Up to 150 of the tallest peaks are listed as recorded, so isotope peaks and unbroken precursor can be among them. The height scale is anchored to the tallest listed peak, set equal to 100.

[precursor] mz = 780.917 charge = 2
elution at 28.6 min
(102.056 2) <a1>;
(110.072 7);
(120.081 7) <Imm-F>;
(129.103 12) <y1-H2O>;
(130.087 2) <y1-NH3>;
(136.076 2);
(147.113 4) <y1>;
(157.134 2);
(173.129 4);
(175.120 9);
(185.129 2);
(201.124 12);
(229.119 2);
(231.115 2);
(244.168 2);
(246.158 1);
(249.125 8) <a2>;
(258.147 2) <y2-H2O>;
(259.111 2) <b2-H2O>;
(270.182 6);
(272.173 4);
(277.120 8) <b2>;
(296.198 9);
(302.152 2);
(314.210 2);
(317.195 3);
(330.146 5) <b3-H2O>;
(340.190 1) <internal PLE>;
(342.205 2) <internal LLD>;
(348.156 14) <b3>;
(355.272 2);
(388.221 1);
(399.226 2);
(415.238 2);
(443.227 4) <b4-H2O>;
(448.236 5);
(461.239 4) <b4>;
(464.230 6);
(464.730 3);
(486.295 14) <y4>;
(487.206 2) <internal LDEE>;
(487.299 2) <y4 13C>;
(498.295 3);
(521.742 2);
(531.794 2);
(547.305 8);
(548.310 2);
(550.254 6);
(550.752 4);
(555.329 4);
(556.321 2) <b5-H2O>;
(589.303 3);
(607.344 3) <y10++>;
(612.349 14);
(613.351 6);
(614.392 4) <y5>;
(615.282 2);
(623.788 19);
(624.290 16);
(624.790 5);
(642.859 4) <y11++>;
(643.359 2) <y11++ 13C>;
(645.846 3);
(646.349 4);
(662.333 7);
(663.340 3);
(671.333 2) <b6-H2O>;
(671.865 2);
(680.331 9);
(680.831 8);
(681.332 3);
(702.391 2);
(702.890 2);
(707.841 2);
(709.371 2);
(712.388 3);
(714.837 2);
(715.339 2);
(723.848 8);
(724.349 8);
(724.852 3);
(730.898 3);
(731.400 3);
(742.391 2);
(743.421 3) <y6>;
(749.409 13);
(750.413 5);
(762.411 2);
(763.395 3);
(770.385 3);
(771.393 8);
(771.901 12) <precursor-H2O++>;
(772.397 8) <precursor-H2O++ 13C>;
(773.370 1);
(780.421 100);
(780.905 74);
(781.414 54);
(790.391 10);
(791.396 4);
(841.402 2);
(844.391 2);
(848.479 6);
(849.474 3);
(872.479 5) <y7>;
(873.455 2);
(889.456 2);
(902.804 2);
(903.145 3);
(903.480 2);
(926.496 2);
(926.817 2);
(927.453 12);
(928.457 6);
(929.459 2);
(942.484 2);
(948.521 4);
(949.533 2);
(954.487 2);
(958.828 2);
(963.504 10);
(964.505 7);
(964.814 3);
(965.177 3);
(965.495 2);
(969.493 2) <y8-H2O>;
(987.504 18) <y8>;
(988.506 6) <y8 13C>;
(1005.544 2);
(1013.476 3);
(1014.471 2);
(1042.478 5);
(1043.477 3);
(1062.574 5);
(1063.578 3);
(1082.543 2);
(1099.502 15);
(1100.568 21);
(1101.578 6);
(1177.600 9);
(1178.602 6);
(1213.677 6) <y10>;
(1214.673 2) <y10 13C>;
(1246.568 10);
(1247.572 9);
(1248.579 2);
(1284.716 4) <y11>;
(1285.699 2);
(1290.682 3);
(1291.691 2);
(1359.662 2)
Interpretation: EFALLDEEKPLEK (confidence 99%)
Modifications: none | Calculated monoisotopic mass: 1559.8083 Da | Backbone bonds with an ion: 9 of 12 | From protein: Chaperone protein DnaJ (dnaJ, Q725M6) | Neutral mass: 1559.819 Da | Stretches of unproven order: E1-F2, P10-E12
Another precursor seems to contribute: VGLLDVDVHGPSVPR/2 at m/z 780.44, with 175.12 = y1 | 270.18 = b3 | 272.17 = y2 | 498.30 = b5 | 555.33 = y5 | 612.35 = y6 | 712.39 = b7 | 749.41 = y7 | 848.48 = y8 | 948.52 = b9 | 963.50 = y9 | 1005.54 = b10 | 1062.57 = y10 | 1177.60 = y11 | 1290.68 = y12

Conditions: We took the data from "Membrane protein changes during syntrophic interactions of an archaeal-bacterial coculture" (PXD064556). Species in the dataset: Nitratidesulfovibrio vulgaris str. Hildenborough and Methanococcus maripaludis S2. Experimental condition: material: whole cells; medium: CCMA medium, anaerobic, 37 °C; time: stationary phase. The proteins underwent trypsin digestion. MS/MS on Orbitrap Exploris 480, fragmentation by HCD.